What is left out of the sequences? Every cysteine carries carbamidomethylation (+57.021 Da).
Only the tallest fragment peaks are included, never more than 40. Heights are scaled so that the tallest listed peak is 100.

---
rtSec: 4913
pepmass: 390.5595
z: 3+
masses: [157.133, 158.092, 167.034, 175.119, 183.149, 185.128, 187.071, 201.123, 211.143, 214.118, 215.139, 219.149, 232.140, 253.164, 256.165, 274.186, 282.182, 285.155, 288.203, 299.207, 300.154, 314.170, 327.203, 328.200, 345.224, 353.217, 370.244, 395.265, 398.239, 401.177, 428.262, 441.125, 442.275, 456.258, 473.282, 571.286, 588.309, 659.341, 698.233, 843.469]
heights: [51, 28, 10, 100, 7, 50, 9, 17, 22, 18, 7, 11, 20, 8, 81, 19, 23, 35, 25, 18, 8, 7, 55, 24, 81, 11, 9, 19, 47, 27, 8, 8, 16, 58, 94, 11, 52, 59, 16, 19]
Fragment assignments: 175.119 is y1 +R, 288.203 is y2 +L, 345.224 is y3 +G, 473.282 is y4 +Q, 588.309 is y5 +D, 659.341 is y6 +A, 843.469 is y8 +AL, 256.165 is b3 +AAL, 327.203 is b4 +A, 398.239 is b5 +A, 158.092 is y1-NH3, 328.200 is y3-NH3, 456.258 is y4-NH3, 571.286 is y5-NH3, 299.207 is a4, 370.244 is a5, 157.133 is internal AL-CO, 185.128 is internal AL, 187.071 is internal AD, 300.154 is internal LAD
Plausible peptides:
* AALAALADQGLR, probability 99%
PTMs: none
Elemental formula: C50H88N16O16
Monoisotopic mass: 1168.6564 Da
Mass error: +0.2 ppm
Intensity explained: 74%
Cleavages seen: 9 of 11

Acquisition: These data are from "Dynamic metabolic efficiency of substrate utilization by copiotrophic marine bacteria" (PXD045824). The study's record names Alteromonas macleodii and Ruegeria pomeroyi DSS-3. The sample: strain: DSS-3; material: cells; medium: acetate. Digestion: trypsin. Source instrument: Orbitrap Fusion.